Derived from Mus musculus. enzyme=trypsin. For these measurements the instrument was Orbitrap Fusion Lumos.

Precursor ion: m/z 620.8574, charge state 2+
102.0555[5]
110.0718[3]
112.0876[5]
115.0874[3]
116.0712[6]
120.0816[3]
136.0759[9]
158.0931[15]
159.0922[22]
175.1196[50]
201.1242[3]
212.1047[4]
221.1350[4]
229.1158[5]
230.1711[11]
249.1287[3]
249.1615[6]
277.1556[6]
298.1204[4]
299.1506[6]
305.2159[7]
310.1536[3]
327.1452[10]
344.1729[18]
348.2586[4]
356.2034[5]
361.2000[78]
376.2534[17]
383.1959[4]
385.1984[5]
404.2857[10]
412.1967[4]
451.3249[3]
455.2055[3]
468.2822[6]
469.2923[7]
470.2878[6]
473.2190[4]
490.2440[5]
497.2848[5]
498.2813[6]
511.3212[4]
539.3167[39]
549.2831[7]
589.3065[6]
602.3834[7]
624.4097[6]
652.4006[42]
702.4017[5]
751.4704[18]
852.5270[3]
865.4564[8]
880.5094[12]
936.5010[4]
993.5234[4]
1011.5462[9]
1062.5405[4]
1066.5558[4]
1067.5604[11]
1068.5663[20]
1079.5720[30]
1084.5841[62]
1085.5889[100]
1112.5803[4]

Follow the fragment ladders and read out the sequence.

Given a precursor m/z of 620.8574 and a charge of 2+, the neutral mass equals 1239.700 Da.

From a start of water plus a proton (19.018), the y ions read from the C-terminal end:
y1 175.1196: +156.1018 = R
y2 361.2000: +186.0804 = W
y3 490.2440: +129.0440 = E
y4 589.3065: +99.0625 = V
y5 702.4017: +113.0952 = L/I
y6 865.4564: +163.0547 = Y
What is left from the last y ion to MH+: 375.25 = A with the terminal +304.21

b ladder from the N-terminus, baseline proton = 1.007:
b1 376.2534: +375.2461 = A with the terminal +304.21
b2 539.3167: +163.0633 = Y
b3 652.4006: +113.0839 = L/I
b4 751.4704: +99.0698 = V
b5 880.5094: +129.0390 = E
Gap from the last b ion to MH+ - H2O: 342.19 = possibly R + W

The peptide that matches is (tmtpro)-AYIVEWR, with a calculated mass of 1239.694 Da. Telling L from I takes more than these masses.

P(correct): 99%
Peak labels:
102.06 → imm. E
112.09 → imm. R-NH3
136.08 → imm. Y
158.09 → y1-NH3
159.09 → imm. W
175.12 → y1
249.16 → int. YI-CO
277.16 → int. YI
305.22 → tag ion
344.17 → y2-NH3
348.26 → a1
361.20 → y2
376.25 → b1
473.22 → y3-NH3
490.24 → y3
511.32 → a2
539.32 → b2
589.31 → y4
624.41 → a3
652.40 → b3
702.40 → y5
751.47 → b4
865.46 → y6
880.51 → b5